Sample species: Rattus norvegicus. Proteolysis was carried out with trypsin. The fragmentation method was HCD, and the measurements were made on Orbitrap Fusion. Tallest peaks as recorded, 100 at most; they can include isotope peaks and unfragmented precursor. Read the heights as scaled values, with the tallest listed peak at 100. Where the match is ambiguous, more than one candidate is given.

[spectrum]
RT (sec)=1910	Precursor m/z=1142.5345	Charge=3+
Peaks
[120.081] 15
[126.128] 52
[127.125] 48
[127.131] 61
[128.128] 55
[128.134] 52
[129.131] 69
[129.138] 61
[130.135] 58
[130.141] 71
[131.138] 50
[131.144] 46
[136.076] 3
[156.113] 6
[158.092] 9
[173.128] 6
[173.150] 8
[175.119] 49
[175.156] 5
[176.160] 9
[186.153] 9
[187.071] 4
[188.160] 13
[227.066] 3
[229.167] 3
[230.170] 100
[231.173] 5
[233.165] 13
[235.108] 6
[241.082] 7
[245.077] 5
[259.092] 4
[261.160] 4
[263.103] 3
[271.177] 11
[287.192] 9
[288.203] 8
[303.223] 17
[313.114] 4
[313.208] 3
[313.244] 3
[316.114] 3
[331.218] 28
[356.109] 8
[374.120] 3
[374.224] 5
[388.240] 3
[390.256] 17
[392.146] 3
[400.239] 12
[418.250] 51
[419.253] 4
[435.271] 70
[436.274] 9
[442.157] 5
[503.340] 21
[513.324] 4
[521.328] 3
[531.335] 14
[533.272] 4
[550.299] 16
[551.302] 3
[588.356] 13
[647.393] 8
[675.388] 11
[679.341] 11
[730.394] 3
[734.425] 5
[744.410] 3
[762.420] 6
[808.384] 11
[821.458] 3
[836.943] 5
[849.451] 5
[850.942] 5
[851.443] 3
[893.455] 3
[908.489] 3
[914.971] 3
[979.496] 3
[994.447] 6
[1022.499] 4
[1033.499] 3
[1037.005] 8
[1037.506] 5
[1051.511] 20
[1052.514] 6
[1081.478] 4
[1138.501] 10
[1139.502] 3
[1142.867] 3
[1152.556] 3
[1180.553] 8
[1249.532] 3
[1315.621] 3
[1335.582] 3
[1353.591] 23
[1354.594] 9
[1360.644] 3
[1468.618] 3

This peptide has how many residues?
It contains 27 residues.

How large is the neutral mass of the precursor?
3424.582 Da, obtained as 3 × (m/z − 1.00728).

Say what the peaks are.
120.081 [immonium F], 126.128 [reporter ion], 127.125 [reporter ion], 127.131 [reporter ion], 128.128 [reporter ion], 128.134 [reporter ion], 129.131 [reporter ion], 129.138 [reporter ion], 130.135 [reporter ion], 130.141 [reporter ion], 131.138 [reporter ion], 131.144 [reporter ion], 136.076 [immonium Y], 158.092 [y1-NH3], 175.119 [y1], 187.071 [internal GE], 227.066 [internal DE-H2O], 230.170 [intact tag], 231.173 [intact tag 13C], 233.165 [internal FI-CO], 235.108 [internal DF-CO], 241.082 [internal EE-H2O], 245.077 [internal DE], 259.092 [internal EE], 261.160 [internal FI], 263.103 [internal DF], 271.177 [y2-NH3], 288.203 [y2], 303.223 [a1], 316.114 [internal GEE], 331.218 [b1], 356.109 [internal EED-H2O], 374.120 [internal EED], 390.256 [a2], 392.146 [internal EDF], 400.239 [b2-H2O], 418.250 [b2], 419.253 [b2 13C], 435.271 [y3], 436.274 [y3 13C], 503.340 [a3], 513.324 [b3-H2O], 521.328 [internal YK(tmt)], 531.335 [b3], 533.272 [y4-NH3], 550.299 [y4], 551.302 [y4 13C], 588.356 [b4], 647.393 [a5], 675.388 [b5], 679.341 [y5], 730.394 [internal K(tmt)QED], 734.425 [a6], 744.410 [b6-H2O], 762.420 [b6], 808.384 [y6], 821.458 [a7], 849.451 [b7], 850.942 [b12^2], 851.443 [b12^2 13C], 914.971 [b13^2], 979.496 [b14^2], 994.447 [y8], 1033.499 [b9-H2O], 1037.005 [b15^2], 1037.506 [b15^2 13C], 1051.511 [b9], 1052.514 [b9 13C], 1081.478 [y9], 1138.501 [y10], 1139.502 [y10 13C], 1152.556 [a10], 1180.553 [b10], 1249.532 [y11-NH3], 1335.582 [y12-H2O], 1353.591 [y12], 1354.594 [y12 13C], 1468.618 [y13]

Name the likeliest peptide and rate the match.
(tmt)-TSIGSSSSDEYK(tmt)QEDSQGSGEEEDFIR
Reliability: confident, 99%